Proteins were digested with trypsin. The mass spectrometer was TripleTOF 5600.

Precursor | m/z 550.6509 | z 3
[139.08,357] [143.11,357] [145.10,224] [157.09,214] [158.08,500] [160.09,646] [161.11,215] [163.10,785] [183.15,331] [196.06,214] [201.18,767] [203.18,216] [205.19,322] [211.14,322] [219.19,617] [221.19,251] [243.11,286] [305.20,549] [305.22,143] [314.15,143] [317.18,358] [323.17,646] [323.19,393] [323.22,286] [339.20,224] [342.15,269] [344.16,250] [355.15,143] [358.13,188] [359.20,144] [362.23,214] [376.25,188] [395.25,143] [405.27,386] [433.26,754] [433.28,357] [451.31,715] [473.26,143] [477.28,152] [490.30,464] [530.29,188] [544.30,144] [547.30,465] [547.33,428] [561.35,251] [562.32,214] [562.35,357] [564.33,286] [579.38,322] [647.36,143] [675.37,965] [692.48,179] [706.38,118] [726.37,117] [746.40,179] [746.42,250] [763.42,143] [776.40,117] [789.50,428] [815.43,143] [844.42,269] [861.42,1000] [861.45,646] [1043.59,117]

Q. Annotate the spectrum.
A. 243.11 internal-GGQ, 395.25 y4²⁺, 405.27 a1, 433.26 b1, 451.31 y1, 473.26 b2-NH3, 490.30 b2, 530.29 b3-NH3, 547.30 b3, 562.35 y2-NH3, 579.38 y2, 675.37 b4, 746.42 b5, 789.50 y4, 844.42 b6-NH3, 861.42 b6

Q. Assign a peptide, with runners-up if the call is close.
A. (+304.21)-QGGQADPLQK(+304.21)
Chance of being right: 99%

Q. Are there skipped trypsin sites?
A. No, none.